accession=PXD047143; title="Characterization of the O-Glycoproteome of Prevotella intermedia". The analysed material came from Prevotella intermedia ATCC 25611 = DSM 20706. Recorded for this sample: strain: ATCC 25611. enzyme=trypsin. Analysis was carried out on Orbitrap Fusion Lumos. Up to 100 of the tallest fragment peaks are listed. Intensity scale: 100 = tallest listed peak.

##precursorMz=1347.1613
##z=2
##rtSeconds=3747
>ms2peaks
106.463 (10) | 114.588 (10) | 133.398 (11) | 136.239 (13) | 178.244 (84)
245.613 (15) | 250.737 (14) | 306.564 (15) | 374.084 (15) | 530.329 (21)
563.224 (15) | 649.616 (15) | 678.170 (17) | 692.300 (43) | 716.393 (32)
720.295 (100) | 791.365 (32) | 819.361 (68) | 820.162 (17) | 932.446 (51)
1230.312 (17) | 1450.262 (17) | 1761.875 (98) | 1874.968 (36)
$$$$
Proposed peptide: (-17.03)-QVEQDHVIPSVYNLWADADLLER
Match confidence: about even
Neutral mass: 2692.308 Da
Explained peaks:
720.295,b6
1761.875,y15
819.361,b7
932.446,b8
692.300,a6
1874.968,y16
791.365,a7
716.393,y6
530.329,y4